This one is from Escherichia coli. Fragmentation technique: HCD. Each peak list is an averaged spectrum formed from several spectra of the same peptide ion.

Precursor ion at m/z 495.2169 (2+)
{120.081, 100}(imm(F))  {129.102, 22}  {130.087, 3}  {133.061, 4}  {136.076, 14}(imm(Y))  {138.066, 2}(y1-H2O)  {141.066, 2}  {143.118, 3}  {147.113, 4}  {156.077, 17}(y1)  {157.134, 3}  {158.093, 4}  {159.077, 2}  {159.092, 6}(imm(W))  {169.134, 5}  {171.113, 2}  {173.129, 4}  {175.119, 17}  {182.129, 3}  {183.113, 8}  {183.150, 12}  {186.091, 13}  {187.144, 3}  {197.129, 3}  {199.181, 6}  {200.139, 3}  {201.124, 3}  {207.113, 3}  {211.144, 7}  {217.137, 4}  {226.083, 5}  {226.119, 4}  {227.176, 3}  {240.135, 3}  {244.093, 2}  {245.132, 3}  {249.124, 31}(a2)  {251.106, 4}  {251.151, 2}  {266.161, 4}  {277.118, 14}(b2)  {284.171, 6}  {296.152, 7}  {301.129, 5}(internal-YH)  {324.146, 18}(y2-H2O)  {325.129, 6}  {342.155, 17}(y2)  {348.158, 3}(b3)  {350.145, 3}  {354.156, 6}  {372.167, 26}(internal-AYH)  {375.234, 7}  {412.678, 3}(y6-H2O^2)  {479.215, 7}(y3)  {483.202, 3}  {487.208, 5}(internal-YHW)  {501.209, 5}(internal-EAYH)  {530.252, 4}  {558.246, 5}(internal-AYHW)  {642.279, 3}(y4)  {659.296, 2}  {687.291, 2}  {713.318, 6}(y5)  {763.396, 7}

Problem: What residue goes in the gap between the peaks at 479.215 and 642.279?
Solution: The gap comes to 163.064. The residue that fits is tyrosine (Y), residue mass 163.063.

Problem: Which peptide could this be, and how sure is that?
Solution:
  FEAYHWH, very high

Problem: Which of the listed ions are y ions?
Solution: y1, y2, y3, y4 and y5.